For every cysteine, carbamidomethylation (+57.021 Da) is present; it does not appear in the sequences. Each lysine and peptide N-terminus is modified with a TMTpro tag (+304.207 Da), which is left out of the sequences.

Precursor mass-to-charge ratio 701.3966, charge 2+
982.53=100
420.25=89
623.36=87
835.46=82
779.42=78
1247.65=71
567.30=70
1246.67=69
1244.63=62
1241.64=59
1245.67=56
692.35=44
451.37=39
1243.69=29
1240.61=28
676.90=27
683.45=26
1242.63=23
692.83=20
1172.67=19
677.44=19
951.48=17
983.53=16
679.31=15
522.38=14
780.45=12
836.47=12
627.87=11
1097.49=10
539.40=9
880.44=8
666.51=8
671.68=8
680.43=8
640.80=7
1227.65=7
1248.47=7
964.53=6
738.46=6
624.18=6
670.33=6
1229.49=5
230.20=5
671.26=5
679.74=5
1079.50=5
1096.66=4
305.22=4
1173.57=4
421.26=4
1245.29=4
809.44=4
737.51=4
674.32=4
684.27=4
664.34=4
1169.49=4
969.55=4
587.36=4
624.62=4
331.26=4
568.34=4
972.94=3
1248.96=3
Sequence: DFPDTAK - confident
Mods: only the fixed ones; Formula: C51[13C]14H102N10[15N]4O19; Bonds covered: 6 of 6; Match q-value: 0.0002; Protein match: Glutathione hydrolase proenzyme (KY5_6696, A0A291QJS0); Measured neutral mass: 1400.779 Da; Residues the ladder does not order: none
Interpreted peaks: b1 at 420.25 | b1 13C at 421.26 | y1 at 451.37 | y2 at 522.38 | a2 at 539.40 | b2 at 567.30 | b2 13C at 568.34 | y3 at 623.36 | y3 13C at 624.18 | b3 at 664.34 | prec-H2O++ at 692.35 | y4 at 738.46 | b4 at 779.42 | b4 13C at 780.45 | y5 at 835.46 | y5 13C at 836.47 | b5 at 880.44 | b6 at 951.48 | y6-H2O at 964.53 | y6 at 982.53 | y6 13C at 983.53

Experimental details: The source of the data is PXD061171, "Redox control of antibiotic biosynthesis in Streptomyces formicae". Taxonomy: Streptomyces formicae. Sample details: material: whole-cell biomass; medium: SFM agar; time: 5 days growth. Enzyme used for proteolysis: trypsin. How were the spectra acquired? On Orbitrap Eclipse, using CID. Fragment tolerance: 0.5 m/z.